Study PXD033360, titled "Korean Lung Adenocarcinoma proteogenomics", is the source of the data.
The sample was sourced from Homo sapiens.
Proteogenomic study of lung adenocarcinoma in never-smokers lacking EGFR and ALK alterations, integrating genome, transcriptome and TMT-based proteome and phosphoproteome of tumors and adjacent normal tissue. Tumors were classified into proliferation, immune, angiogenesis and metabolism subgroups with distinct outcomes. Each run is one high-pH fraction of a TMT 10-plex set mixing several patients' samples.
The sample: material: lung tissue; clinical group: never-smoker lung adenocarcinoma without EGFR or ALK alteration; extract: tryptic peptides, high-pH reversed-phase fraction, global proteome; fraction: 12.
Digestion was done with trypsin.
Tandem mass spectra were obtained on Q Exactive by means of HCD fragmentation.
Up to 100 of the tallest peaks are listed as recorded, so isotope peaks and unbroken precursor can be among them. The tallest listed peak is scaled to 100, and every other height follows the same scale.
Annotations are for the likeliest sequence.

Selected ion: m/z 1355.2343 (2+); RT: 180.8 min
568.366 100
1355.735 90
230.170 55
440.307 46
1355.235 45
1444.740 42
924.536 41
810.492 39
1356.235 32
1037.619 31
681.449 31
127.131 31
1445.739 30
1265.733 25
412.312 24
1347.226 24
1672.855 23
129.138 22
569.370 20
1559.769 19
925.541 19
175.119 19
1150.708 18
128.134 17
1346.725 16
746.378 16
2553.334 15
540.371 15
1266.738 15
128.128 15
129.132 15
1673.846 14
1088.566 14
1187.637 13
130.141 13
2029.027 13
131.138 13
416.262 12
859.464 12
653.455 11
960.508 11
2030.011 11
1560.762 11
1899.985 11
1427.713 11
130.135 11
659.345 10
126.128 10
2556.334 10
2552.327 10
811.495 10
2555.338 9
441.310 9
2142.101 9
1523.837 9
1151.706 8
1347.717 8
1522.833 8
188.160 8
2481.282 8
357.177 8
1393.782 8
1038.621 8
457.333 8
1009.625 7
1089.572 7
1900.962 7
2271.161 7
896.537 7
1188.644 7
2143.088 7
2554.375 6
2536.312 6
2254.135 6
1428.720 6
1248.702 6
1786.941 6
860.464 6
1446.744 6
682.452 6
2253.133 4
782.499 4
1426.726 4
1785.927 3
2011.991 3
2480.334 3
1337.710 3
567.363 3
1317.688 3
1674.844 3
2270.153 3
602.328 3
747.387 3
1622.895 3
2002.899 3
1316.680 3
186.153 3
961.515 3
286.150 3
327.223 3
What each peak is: y1+ +R 175.119, y3+ +LQ 416.262, y5+ +GE 602.328, y6+ +G 659.345, y7+ +S 746.378, y8+ +L 859.464, y9+ +T 960.508, y10+ +Q 1088.566, y11+ +V 1187.637, y12+ +E 1316.680, y13+ +Q 1444.740, y14+ +D 1559.769, y15+ +I 1672.855, y16+ +I 1785.927, y17+ +N 1899.985, y18+ +E 2029.027, y19+ +I 2142.101, y20+ +Q 2270.153, b1+ +(+229.16)-P 327.223, b2+ +L 440.307, b3+ +Q 568.366, b4+ +I 681.449, b5+ +E 810.492, b6+ +N 924.536, b7+ +I 1037.619, b8+ +I 1150.708, b9+ +D 1265.733, b10+ +Q 1393.782, b11+ +E 1522.833, y2-NH3+ 286.150, y13-H2O+ 1426.726, y13-NH3+ 1427.713, y18-NH3+ 2011.991, y20-NH3+ 2253.133, b9-NH3+ 1248.702, a2+ 412.312, a3+ 540.371, a4+ 653.455, a5+ 782.499, a6+ 896.537, a7+ 1009.625, precursor-NH3++ 1346.725, precursor++ 1355.235, internal-IEN 357.177, tag ion 230.170, reporter ion 126.128, reporter ion 127.131, reporter ion 128.128, reporter ion 128.134, reporter ion 129.132, reporter ion 129.138, reporter ion 130.135, reporter ion 130.141, reporter ion 131.138, b2+ isotope 441.310, b3+ isotope 569.370, b4+ isotope 682.452, y7+ isotope 747.387, b5+ isotope 811.495, y8+ isotope 860.464, b6+ isotope 925.541, y9+ isotope 961.515, b7+ isotope 1038.621, y10+ isotope 1089.572, b8+ isotope 1151.706, y11+ isotope 1188.644, b9+ isotope 1266.738, y12+ isotope 1317.688, precursor-NH3++ isotope 1347.226, precursor-NH3++ 2nd isotope 1347.717, precursor++ isotope 1355.735, precursor++ 2nd isotope 1356.235, y13-NH3+ isotope 1428.720, y13+ isotope 1445.739, y13+ 2nd isotope 1446.744, b11+ isotope 1523.837, y14+ isotope 1560.762, y15+ isotope 1673.846, y15+ 2nd isotope 1674.844, y16+ isotope 1786.941, y19+ isotope 2143.088, y20-NH3+ isotope 2254.135, y20+ isotope 2271.161
Putative peptide: (+229.16)-PLQIENIIDQEVQTLSGGELQR
ID confidence: almost certain
Modifications: a TMT 6/10/11-plex tag on the N-terminus; Theoretical neutral mass: 2708.4548 Da; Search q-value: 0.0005; Measured neutral mass: 2708.454 Da